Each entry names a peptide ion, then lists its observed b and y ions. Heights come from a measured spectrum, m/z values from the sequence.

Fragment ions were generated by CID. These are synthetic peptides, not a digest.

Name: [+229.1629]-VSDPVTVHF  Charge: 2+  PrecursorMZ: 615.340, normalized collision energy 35
301.6685 ... 1 <y5²⁺>
303.1452 ... 37 <y2>
329.2386 ... 3 <b1>
402.2136 ... 5 <y3>
416.2707 ... 1 <b2>
503.2613 ... 7 <y4>
531.2976 ... 100 <b3>
532.8005 ... 71 <b8²⁺>
628.3503 ... 1 <b4>
699.3824 ... 64 <y6>
727.4188 ... 13 <b5>
828.4664 ... 17 <b6>
901.4414 ... 2 <y8>
927.5349 ... 67 <b7>

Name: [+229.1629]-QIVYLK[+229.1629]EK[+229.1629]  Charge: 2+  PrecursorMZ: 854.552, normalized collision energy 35
358.2288 ... 82 <b1>
376.2757 ... 100 <y1>
471.3128 ... 69 <b2>
488.3338 ... 14 <y4²⁺>
505.3183 ... 28 <y2>
570.3813 ... 83 <b3>
602.3969 ... 18 <b6²⁺>
619.3997 ... 16 <y6²⁺>
666.9182 ... 34 <b7²⁺>
675.9417 ... 34 <y7²⁺>
733.4446 ... 85 <b4>
846.5287 ... 10 <b5>
862.5762 ... 43 <y3>
975.6603 ... 56 <y4>
1138.7236 ... 93 <y5>
1203.7865 ... 34 <b6>
1237.7920 ... 100 <y6>
1332.8291 ... 91 <b7>
1350.8761 ... 51 <y7>

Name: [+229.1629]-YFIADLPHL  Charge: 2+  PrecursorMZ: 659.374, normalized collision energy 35
269.1608 ... 25 <y2>
366.2136 ... 30 <y3>
393.2336 ... 2 <b1>
479.2976 ... 29 <y4>
540.3019 ... 4 <b2>
594.3246 ... 70 <y5>
653.3860 ... 4 <b3>
724.4232 ... 5 <b4>
778.4457 ... 1 <y7>
839.4501 ... 100 <b5>
925.5142 ... 3 <y8>
952.5341 ... 88 <b6>
1049.5869 ... 4 <b7>

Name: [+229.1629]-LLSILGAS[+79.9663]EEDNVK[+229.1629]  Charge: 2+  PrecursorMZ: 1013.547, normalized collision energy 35
343.2543 ... 20 <b1>
376.2757 ... 72 <y1>
456.3383 ... 25 <b2>
475.3441 ... 13 <y2>
543.3704 ... 24 <b3>
565.2524 ... 7 <y7²⁺>
589.3871 ... 57 <y3>
600.7710 ... 5 <y8²⁺>
629.2817 ... 11 <y9²⁺>
656.4544 ... 45 <b4>
685.8237 ... 14 <y10²⁺>
704.4140 ... 28 <y4>
742.3658 ... 19 <y11²⁺>
769.5385 ... 64 <b5>
826.5599 ... 72 <b6>
833.4566 ... 39 <y5>
842.4238 ... 22 <y13²⁺>
897.5970 ... 81 <b7>
962.4992 ... 100 <y6>
1064.5955 ... 7 <b8>
1129.4976 ... 24 <y7>
1193.6381 ... 11 <b9>
1200.5347 ... 20 <y8>
1257.5562 ... 37 <y9>
1322.6807 ... 15 <b10>
1370.6403 ... 25 <y10>
1437.7075 ... 16 <b11>
1483.7242 ... 7 <y11>
1551.7505 ... 6 <b12>
1570.7563 ... 10 <y12>
1650.8188 ... 25 <b13>
1683.8403 ... 7 <y13>

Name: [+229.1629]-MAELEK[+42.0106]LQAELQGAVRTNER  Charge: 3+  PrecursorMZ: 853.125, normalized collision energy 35
304.1616 ... 2 <y2>
338.1803 ... 2 <y5²⁺>
361.2107 ... 19 <b1>
387.7145 ... 2 <y6²⁺>
418.2045 ... 4 <y3>
423.2330 ... 2 <y7²⁺>
432.2478 ... 14 <b2>
451.7438 ... 3 <y8²⁺>
487.2649 ... 22 <b6²⁺>
515.7731 ... 3 <y9²⁺>
519.2521 ... 15 <y4>
543.8069 ... 8 <b7²⁺>
561.2904 ... 42 <b3>
572.3151 ... 52 <y10²⁺>
607.8362 ... 1 <b8²⁺>
636.8364 ... 5 <y11²⁺>
643.3548 ... 34 <b9²⁺>
672.3549 ... 12 <y12²⁺>
674.3745 ... 32 <b4>
675.3533 ... 15 <y5>
707.8761 ... 5 <b10²⁺>
736.3842 ... 10 <y13²⁺>
764.4182 ... 7 <b11²⁺>
774.4217 ... 5 <y6>
792.9263 ... 21 <y14²⁺>
803.4171 ... 60 <b5>
828.4474 ... 12 <b12²⁺>
845.4588 ... 4 <y7>
856.9581 ... 5 <b13²⁺>
877.9790 ... 62 <y15²⁺>
892.4767 ... 2 <b14²⁺>
902.4802 ... 7 <y8>
942.0109 ... 3 <b15²⁺>
942.5003 ... 24 <y16²⁺>
973.5226 ... 77 <b6>
999.0424 ... 79 <y17²⁺>
1020.0615 ... 22 <b16²⁺>
1030.5388 ... 7 <y9>
1063.5636 ... 30 <y18²⁺>
1070.5853 ... 7 <b17²⁺>
1086.6067 ... 41 <b7>
1099.0822 ... 100 <y19²⁺>
1127.6068 ... 27 <b18²⁺>
1143.6229 ... 8 <y10>
1192.1281 ... 54 <b19²⁺>
1214.6653 ... 19 <b8>
1272.6655 ... 2 <y11>
1285.7024 ... 10 <b9>
1343.7026 ... 1 <y12>
1414.7449 ... 16 <b10>
1471.7612 ... 1 <y13>
1527.8290 ... 3 <b11>
1655.8876 ... 2 <b12>
1883.0145 ... 2 <b15>